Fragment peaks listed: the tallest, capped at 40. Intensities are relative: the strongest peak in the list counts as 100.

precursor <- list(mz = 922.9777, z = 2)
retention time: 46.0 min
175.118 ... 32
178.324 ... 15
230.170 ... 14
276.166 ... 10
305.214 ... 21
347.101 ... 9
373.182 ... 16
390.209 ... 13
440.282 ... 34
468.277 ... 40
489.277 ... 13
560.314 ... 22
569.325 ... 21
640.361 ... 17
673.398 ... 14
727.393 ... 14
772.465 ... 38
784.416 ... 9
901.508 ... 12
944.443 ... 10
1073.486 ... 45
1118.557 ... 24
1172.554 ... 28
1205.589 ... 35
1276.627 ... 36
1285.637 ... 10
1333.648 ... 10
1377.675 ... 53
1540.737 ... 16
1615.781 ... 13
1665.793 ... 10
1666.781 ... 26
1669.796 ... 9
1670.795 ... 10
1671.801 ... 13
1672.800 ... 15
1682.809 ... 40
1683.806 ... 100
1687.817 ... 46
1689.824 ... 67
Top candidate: (+304.21)-YTASGC(+57.02)EVIAVNTR
Match probability: 99%
Modifications: a TMTpro tag on the N-terminus and carbamidomethylation on C6 | Theoretical neutral mass: 1843.9423 Da | Error: -0.8 ppm | Matched intensity: 59% | Bond coverage: 13 of 13 | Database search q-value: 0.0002
Ions assigned:
y1: 175.118
y2: 276.166
tag ion: 305.214
int GC(+57.02)E: 347.101
y3-NH3: 373.182
y3: 390.209
a1: 440.282
b1: 468.277
y4: 489.277
y5: 560.314
b2: 569.325
b3: 640.361
y6: 673.398
b4: 727.393
y7: 772.465
b5: 784.416
y8: 901.508
b6: 944.443
b7: 1073.486
y10: 1118.557
b8: 1172.554
y11: 1205.589
y12: 1276.627
b9: 1285.637
y13: 1377.675

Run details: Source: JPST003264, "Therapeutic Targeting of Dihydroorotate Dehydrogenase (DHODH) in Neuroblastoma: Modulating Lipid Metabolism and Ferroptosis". The specimen is from Homo sapiens. Sample details: strain: SK-N-BE(2)C; material: cells; medium: DMEM with 10% fetal bovine serum; mixed conditions: Regorafenib vs DMSO vehicle, DHODH shRNA knockdown vs LacZ control; fraction: fraction 7. The proteins were cleaved with trypsin. Tandem mass spectra were obtained on Orbitrap Fusion Lumos by means of HCD fragmentation.